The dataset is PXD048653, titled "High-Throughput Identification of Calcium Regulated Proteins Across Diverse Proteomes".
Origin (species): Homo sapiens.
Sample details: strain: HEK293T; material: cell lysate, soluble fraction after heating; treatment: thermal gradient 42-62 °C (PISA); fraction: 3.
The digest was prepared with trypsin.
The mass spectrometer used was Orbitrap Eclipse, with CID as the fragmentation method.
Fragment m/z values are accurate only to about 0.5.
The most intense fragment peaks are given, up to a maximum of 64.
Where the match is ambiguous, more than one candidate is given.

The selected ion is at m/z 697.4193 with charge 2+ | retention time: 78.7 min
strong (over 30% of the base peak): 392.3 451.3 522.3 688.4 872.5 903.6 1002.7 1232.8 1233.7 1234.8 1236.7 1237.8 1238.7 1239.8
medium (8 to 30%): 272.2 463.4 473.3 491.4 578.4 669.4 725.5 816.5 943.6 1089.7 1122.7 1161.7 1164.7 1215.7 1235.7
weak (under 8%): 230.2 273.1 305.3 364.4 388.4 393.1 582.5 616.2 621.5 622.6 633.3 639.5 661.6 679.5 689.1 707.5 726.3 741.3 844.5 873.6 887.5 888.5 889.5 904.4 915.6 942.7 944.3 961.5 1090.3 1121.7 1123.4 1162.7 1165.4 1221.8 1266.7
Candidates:
1) [TMTpro]-SVSFFAK[TMTpro] 99%
Monoisotopic mass: 1392.8262 Da
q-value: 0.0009
Protein match: Elongator complex protein 6 (ELP6, Q0PNE2)
Position in protein: 253-259
Order not fixed by the main ion series: none
Fragment assignments: 451.3: y1; 522.3: y2; 669.4: y3; 816.5: y4; 903.6: y5; 1002.7: y6; 392.3: b1; 491.4: b2; 578.4: b3; 725.5: b4; 872.5: b5; 943.6: b6; 473.3: b2-H2O; 707.5: b4-H2O; 364.4: a1; 463.4: a2; 844.5: a5; 915.6: a6; 688.4: p-H2O++; 393.1: b1 iso1; 726.3: b4 iso1; 873.6: b5 iso1; 904.4: y5 iso1